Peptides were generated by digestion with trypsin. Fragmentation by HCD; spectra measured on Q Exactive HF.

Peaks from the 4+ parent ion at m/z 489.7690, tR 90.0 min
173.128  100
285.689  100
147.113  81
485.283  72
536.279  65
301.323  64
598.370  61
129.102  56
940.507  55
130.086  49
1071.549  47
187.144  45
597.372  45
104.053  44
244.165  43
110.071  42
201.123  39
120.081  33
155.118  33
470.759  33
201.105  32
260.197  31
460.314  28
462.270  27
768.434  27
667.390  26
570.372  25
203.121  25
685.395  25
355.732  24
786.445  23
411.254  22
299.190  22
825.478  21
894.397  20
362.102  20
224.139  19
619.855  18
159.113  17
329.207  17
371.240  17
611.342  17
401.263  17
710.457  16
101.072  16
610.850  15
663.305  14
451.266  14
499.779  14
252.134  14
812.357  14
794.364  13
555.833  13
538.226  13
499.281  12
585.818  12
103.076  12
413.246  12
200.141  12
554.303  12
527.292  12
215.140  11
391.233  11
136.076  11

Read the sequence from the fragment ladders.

With m/z 489.7690 and charge 4+, the precursor has a neutral mass of 1955.047 Da.

y ladder, read from the C-terminal end, beginning with water plus a proton (19.018):
y1 147.113: +128.095 = K
y2 260.197: +113.084 = L/I
y4 460.314: +200.117 = a gap consistent with L/I + S, or T + V
y5 597.372: +137.058 = H
y6 710.457: +113.085 = L/I
y7 825.478: +115.021 = D
y8 940.507: +115.029 = D
y9 1071.549: +131.042 = M
Gap from the last y ion to MH+: 884.51 = residues not identified by this step

b series (read from the N-terminus; start 1.007, a proton):
b2 215.140: +214.133 = a gap consistent with L/I + T
b3 371.240: +156.100 = R
b4 485.283: +114.043 = N
b5 598.370: +113.087 = L/I
b6 685.395: +87.025 = S
b7 786.445: +101.050 = T

The complement of y 1071.549 lies 99.07 from b 786.445: V

These steps get as far as <gap 214.133>RNLSTVMDDLH<gap 200.117>LK, leaving the gaps open. Read L as L or I.

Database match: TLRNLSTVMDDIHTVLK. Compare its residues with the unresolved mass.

214.133 = TL (calculated 214.132)
200.117 = TV (calculated 200.116)
The whole peptide comes to 1955.051 Da, against 1955.047 measured.

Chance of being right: 0.99
Annotation: internal LS-CO 173.128 | y1 147.113 | b4 485.283 | y9 2+ 536.279 | b5 598.370 | y1-H2O 129.102 | y8 940.507 | y1-NH3 130.086 | y9 1071.549 | a2 187.144 | y5 597.372 | immonium M 104.053 | immonium H 110.071 | internal LS 201.123 | y8 2+ 470.759 | y2 260.197 | y4 460.314 | b7-H2O 768.434 | b6-H2O 667.390 | a5 570.372 | b6 685.395 | y6 2+ 355.732 | b7 786.445 | y5 2+ 299.190 | y7 825.478 | internal MDD 362.102 | b3 371.240 | y6 710.457 | internal IHTV 451.266 | b9-H2O 2+ 499.779 | y10 2+ 585.818 | y7 2+ 413.246 | b2 215.140